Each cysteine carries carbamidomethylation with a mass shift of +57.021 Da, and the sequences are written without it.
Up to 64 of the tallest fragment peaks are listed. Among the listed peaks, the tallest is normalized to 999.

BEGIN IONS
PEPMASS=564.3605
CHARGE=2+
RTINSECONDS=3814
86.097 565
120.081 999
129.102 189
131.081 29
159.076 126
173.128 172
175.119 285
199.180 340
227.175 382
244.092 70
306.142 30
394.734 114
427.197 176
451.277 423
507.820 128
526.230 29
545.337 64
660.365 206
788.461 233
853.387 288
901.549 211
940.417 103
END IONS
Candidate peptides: {"LLIKDKIER": "very likely, 85%", "LLLKDKIER": "long shot, 15%"}
The sequence fits with Ile and with Leu.
Modifications: none
Elemental formula: C51H94N14O14
Error: -0.8 ppm
Backbone bonds with an ion: 6 of 8
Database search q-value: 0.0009
From protein: DUF465 domain-containing protein (PP_4593, Q88E73)
Location: 63-71
Peak labels (best match):
86.097  imm L/I
451.277  y7^2
227.175  b2
199.180  a2
175.119  y1
788.461  y6
901.549  y7
660.365  y5
507.820  y8^2
394.734  y6^2
545.337  y4

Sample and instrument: Sampled organism(s): Pseudomonas putida KT2440. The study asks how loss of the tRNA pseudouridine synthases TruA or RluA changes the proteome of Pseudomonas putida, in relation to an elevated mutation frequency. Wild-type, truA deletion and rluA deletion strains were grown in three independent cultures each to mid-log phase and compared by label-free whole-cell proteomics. Experimental condition: strain: PaW85 (KT2440 isogenic); material: whole cells; genotype: truA deletion; medium: M9 glucose + casamino acids; time: mid-log phase. Digestion: trypsin. The mass spectrometer used for acquisition was LTQ Orbitrap XL.